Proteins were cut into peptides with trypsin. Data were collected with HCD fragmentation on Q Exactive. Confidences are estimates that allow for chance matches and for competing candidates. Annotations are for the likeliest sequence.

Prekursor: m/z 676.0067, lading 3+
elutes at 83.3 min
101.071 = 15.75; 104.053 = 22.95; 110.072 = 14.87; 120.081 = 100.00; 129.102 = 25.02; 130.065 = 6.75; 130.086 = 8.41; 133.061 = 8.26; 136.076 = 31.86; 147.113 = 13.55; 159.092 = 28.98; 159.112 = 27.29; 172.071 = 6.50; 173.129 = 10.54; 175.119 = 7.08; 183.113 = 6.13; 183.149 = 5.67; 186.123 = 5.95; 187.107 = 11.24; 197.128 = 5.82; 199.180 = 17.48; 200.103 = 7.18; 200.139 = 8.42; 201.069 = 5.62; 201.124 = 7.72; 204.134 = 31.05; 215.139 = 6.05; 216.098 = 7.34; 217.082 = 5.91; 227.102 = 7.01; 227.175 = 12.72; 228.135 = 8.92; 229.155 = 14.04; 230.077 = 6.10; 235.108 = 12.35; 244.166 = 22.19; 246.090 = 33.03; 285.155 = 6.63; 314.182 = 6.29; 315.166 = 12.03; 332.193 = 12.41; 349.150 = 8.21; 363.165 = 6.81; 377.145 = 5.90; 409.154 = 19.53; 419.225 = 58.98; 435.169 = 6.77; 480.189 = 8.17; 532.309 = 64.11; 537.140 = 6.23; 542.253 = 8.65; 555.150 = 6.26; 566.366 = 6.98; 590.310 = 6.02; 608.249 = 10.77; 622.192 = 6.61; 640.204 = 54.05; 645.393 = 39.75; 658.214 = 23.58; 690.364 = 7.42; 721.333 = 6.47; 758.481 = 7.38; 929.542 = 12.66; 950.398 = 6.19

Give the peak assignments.
y1: 147.113
y2: 204.134
y3: 332.193
y4: 419.225
y5: 532.309
y6: 645.393
y7: 758.481
y9: 929.542
b2: 246.090
b3: 409.154
b4: 480.189
b5: 608.249
b6: 721.333
b8: 950.398
y1-H2O: 129.102
y1-NH3: 130.086
y2-H2O: 186.123
y2-NH3: 187.107
y3-H2O: 314.182
y3-NH3: 315.166
internal GN: 172.071
internal IS-CO: 173.129
internal IS-H2O: 183.113
internal LI-CO: 199.180
internal AQ: 200.103
internal LN-CO: 200.139
internal IS: 201.124
internal SQ: 216.098
internal LI: 227.175
internal LN: 228.135
internal ND: 230.077
internal YA: 235.108
internal GNL: 285.155
internal NYA: 349.150
internal YAQ: 363.165
internal NDF: 377.145
imm(Q): 101.071
imm(M): 104.053
imm(F): 120.081
imm(Y): 136.076

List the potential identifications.
MNYAQLNDFGNLIISQGK
How sure: 0.99

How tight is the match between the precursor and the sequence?
That is an error of -0.3 ppm, since the calculated m/z is 676.0069.

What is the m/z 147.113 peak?
Peak m/z 147.113 -> y1: the last residue (K), charge 1+.

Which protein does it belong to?
AGO2 (E5KZ94), residues 435 to 452.